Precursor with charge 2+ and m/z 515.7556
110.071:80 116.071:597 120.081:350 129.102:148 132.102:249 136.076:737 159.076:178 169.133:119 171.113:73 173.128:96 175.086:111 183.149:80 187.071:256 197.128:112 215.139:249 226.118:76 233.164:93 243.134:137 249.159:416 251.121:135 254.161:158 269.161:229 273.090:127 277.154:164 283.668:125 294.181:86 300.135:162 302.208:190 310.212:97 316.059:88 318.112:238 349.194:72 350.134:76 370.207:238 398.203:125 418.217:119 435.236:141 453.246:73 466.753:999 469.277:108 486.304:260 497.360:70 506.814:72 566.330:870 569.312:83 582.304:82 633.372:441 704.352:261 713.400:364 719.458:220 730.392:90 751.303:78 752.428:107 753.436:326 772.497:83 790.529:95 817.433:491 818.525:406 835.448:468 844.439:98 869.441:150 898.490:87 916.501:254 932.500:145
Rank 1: DAMFPVTHI
Match confidence: very high, 99%
Mods: none
Molecular formula: C47H71N11O13S
Mass error: +1.3 ppm
Intensity explained: 26%
Backbone bonds with an ion: 7 of 8
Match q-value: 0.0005
Protein: cAMP-dependent protein kinase type I-beta regulatory subunit (PRKAR1B, P31321)
Location: 151-159
Species: Homo sapiens
Neutral mass: 1029.497 Da
Stretches of unproven order: D1-A2
Identified fragments:
y(5)	566.330
y(6)	713.400
Imm-F	120.081
b(2)	187.071
y(1)	132.102
b(3)	318.112
y(3)	370.207
y(2)	269.161
a(2)	159.076
internal-PVTH	435.236
y(5)++	283.668
y(4)	469.277
y(7)	844.439
Imm-H	110.071

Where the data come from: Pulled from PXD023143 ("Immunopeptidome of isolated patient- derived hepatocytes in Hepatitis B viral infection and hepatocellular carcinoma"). The sample under study is from Homo sapiens. Recorded for this sample: extract: HLA-I bound peptides (immunoprecipitation). Digestion protocol: none (no protease). Note that the data were acquired on Orbitrap Fusion Lumos with HCD fragmentation.